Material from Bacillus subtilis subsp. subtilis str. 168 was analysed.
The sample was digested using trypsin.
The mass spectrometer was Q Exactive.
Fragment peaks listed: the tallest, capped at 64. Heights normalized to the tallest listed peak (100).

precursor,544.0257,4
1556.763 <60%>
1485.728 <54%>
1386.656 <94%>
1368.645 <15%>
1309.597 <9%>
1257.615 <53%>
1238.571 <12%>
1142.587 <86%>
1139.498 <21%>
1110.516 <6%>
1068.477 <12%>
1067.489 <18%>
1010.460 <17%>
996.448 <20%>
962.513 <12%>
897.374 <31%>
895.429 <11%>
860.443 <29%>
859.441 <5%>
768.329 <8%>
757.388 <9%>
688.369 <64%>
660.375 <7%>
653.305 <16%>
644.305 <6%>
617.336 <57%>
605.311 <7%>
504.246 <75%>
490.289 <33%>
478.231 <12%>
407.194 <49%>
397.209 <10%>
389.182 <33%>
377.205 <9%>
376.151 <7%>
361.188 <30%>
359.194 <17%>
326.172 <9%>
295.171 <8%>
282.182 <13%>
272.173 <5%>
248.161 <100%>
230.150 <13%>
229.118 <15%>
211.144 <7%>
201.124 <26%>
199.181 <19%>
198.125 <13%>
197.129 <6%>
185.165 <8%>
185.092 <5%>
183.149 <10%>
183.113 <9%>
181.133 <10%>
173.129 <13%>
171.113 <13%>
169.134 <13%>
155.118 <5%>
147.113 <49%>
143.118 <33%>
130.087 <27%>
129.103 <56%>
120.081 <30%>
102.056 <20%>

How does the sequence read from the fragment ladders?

The precursor at m/z 544.0257, charge 4+, has a neutral mass of 2172.074 Da.

y fragments, read from the C-terminus, starting with one water and one proton (19.018):
y1 147.113: +128.095 = K
y2 248.161: +101.048 = T
y3 377.205: +129.044 = E
y4 490.289: +113.084 = L/I
y5 605.311: +115.022 = D
y 1142.587: +537.276 = a stretch of undetermined residues
y 1257.615: +115.028 = D
y 1386.656: +129.041 = E
y 1485.728: +99.072 = V
y 1556.763: +71.035 = A
From the end of the y ladder to the whole peptide (MH+): 616.32 = a stretch of undetermined residues

Beginning at a proton (1.007), read the b ions from the N-terminus:
b 407.194: +406.187 = a stretch of undetermined residues
b 504.246: +97.052 = P
b 617.336: +113.090 = L/I
b 688.369: +71.033 = A

Sequence with mass gaps: {406.187}PLAVED{537.276}DLETK. I and L are not distinguished.

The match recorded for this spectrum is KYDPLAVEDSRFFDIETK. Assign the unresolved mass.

KYD accounts for the 406.187 gap (calc. 406.185).
SRFF accounts for the 537.276 gap (calc. 537.270).
The whole peptide comes to 2172.074 Da, against 2172.074 measured.

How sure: high
Peak annotations: 248.161 y2, 1386.656 y11, 1142.587 y9, 504.246 b4, 688.369 b6, 1556.763 y13, 617.336 b5, 129.103 y1-H2O, 1485.728 y12, 1257.615 y10, 147.113 y1, 407.194 b3, 143.118 AV-CO internal, 389.182 b3-H2O, 490.289 y4, 120.081 imm(F), 130.087 y1-NH3, 201.124 VE-CO internal, 102.056 imm(E), 359.194 y3-H2O, 1368.645 y11-H2O, 229.118 VE internal, 171.113 AV internal, 230.150 y2-H2O, 282.182 PLA internal, 183.149 PL-CO internal, 397.209 DPLA internal, 377.205 y3, 326.172 DPL internal, 660.375 a6, 211.144 PL internal, 605.311 y5, 376.151 YDP internal